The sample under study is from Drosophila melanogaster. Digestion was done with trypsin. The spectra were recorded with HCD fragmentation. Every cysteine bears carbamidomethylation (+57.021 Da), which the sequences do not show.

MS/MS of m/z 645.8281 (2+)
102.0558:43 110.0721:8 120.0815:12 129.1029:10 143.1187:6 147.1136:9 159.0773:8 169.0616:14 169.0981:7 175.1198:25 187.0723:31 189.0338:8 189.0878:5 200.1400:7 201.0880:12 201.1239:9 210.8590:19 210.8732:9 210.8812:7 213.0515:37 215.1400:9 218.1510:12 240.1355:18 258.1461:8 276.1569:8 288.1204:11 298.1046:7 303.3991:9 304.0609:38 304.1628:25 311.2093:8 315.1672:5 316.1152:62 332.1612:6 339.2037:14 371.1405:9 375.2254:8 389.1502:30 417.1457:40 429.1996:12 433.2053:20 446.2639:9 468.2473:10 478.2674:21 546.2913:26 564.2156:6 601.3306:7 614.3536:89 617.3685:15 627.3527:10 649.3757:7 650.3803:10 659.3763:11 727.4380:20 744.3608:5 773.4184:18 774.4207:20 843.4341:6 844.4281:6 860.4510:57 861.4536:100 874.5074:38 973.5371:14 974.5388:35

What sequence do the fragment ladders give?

Precursor record: m/z 645.8281 | charge 2+ | neutral mass 1289.642 Da.

y series, read from the C-terminus, starting from water plus a proton (19.018):
y1 147.1136: +128.0958 = K
y2 276.1569: +129.0433 = E
y3 375.2254: +99.0685 = V
y4 446.2639: +71.0385 = A
y6 614.3536: +168.0897 = maybe A + P; order not shown
y7 727.4380: +113.0844 = L/I
y8 874.5074: +147.0694 = F
From the final y ion to the whole peptide (MH+): 416.14 = a stretch of undetermined residues

The b-ion series, read from the N-terminus, with a start of 1.007 (one proton):
b1 189.0338: +188.0265 = C(+57.02) with the terminal +27.99
b2 304.0609: +115.0271 = D
b3 417.1457: +113.0848 = L/I
b4 564.2156: +147.0699 = F

Reading, N- to C-terminus: [+27.9949]-CDLFL(168.0897 Da)AVEK (unresolved stretches are given as masses). Each L may be isoleucine.

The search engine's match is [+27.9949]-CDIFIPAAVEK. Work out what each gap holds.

Gap 168.0897 -> PA (168.090)
The whole peptide comes to 1289.633 Da, against 1289.642 measured.

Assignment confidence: 0.90
Ion assignments: 147.11 y1, 276.16 y2, 375.23 y3, 446.26 y4, 614.35 y6, 727.44 y7, 874.51 y8, 189.03 b1, 304.06 b2, 417.15 b3, 564.22 b4, 129.10 y1-H2O, 258.15 y2-H2O, 389.15 a3, 240.14 int PAA, 339.20 int PAAV, 468.25 int PAAVE, 102.06 Imm-E, 120.08 Imm-F